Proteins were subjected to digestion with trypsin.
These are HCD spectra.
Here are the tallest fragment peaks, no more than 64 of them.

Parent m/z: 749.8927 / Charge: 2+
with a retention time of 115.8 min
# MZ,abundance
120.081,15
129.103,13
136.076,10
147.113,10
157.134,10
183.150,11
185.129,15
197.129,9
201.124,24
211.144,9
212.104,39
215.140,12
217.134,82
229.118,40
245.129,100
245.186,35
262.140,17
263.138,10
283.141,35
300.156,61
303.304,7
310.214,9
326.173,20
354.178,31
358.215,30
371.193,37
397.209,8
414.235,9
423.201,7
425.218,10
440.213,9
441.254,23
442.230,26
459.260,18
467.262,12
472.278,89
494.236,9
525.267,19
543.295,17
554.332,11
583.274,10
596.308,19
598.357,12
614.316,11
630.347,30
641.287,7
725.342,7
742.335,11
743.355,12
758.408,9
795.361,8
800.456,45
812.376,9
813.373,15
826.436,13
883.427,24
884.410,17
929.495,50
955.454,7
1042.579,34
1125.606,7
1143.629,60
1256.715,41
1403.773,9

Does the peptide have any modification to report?
Modifications to report: none.

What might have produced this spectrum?
DLAAATAESAPNAAIL
ID confidence: very high, 99%

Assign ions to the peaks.
a2 (201.12) | b2 (229.12) | y2 (245.19) | int(APN) (283.14) | b3 (300.16) | int(APNA) (354.18) | b4 (371.19) | a5 (414.24) | b5 (442.23) | int(PNAAI) (467.26) | b6-H2O (525.27) | b7-H2O (596.31) | y6 (598.36) | b7 (614.32) | b8-H2O (725.34) | b8 (743.36) | b9-H2O (812.38)

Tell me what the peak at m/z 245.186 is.
It is y2 at m/z 245.186: the last 2 residues (IL), charge 1+.